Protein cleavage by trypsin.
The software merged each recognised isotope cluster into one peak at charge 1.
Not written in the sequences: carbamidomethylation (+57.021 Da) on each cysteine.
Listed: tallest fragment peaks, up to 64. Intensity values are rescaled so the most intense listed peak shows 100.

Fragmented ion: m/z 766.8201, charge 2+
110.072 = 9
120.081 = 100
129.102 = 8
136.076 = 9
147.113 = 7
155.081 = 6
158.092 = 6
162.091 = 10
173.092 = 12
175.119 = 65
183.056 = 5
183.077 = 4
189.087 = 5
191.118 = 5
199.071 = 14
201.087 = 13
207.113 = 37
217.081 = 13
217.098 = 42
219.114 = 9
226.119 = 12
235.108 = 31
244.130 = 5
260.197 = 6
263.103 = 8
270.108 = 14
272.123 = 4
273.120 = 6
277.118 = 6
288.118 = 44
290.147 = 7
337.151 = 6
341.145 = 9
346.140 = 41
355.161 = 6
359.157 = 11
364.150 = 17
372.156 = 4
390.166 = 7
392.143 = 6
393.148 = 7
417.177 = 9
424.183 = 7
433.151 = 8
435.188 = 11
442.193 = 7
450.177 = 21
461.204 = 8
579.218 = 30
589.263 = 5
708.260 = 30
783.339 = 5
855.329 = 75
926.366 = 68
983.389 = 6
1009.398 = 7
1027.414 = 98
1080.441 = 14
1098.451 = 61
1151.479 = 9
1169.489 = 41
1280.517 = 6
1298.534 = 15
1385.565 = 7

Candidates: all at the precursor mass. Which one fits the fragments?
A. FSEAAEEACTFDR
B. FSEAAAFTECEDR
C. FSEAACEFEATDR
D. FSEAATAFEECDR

FSEAATAFEECDR, choice D. Matched b and y ions by option: 10 for A, 12 for B, 10 for C and 15 for D.

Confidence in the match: near certain
Ion assignments:
y1: 175.119
y2: 290.147
y3: 450.177
y4: 579.218
y5: 708.260
y6: 855.329
y7: 926.366
y8: 1027.414
y9: 1098.451
y10: 1169.489
y11: 1298.534
y12: 1385.565
b2: 235.108
b3: 364.150
b4: 435.188
y1-NH3: 158.092
y2-NH3: 273.120
y3-NH3: 433.151
y8-H2O: 1009.398
y9-H2O: 1080.441
y10-H2O: 1151.479
y11-H2O: 1280.517
b2-H2O: 217.098
b3-H2O: 346.140
b4-H2O: 417.177
b6-H2O: 589.263
a2: 207.113
internal AT-H2O: 155.081
internal AT: 173.092
internal EA-H2O: 183.077
internal SE-CO: 189.087
internal AF-CO: 191.118
internal SE-H2O: 199.071
internal EA: 201.087
internal SE: 217.081
internal AF: 219.114
internal AAT-H2O: 226.119
internal AAT: 244.130
internal SEA-H2O: 270.108
internal EAA: 272.123
internal FE: 277.118
internal SEA: 288.118
internal SEAA: 359.157
imm. F: 120.081